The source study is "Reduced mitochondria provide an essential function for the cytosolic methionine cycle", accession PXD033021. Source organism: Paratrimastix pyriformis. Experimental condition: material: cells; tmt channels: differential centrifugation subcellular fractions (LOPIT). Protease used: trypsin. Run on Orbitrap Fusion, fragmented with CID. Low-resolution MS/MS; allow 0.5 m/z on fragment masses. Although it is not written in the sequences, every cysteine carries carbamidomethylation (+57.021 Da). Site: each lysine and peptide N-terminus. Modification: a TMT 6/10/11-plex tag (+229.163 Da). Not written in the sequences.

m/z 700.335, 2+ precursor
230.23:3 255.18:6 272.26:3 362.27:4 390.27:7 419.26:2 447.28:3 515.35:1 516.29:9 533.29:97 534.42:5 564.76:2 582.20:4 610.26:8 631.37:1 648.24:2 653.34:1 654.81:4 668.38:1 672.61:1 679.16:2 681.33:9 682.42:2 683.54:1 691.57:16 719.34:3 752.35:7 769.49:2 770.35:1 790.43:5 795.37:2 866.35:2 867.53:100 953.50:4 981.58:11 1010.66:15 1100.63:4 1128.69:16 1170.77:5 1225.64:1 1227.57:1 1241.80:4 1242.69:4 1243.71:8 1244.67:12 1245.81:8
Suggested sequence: CGYAADNFPR [99%]
PTMs: only the fixed ones | Theoretical neutral mass: 1398.6553 Da | Explained intensity: 82% | Cleavages seen: 9 of 9 | Species: Paratrimastix pyriformis | Neutral mass: 1398.655 Da | Order taken from the database: none
Fragment annotation: 272.26 y_2, 533.29 y_4, 648.24 y_5, 719.34 y_6, 790.43 y_7, 1010.66 y_9, 390.27 b_1, 447.28 b_2, 610.26 b_3, 681.33 b_4, 752.35 b_5, 867.53 b_6, 981.58 b_7, 1128.69 b_8, 1225.64 b_9, 255.18 y_2-NH3, 516.29 y_4-NH3, 362.27 a_1, 582.20 a_3, 1100.63 a_8, 691.57 parent-H2O(2+), 534.42 y_4 iso1, 682.42 b_4 iso1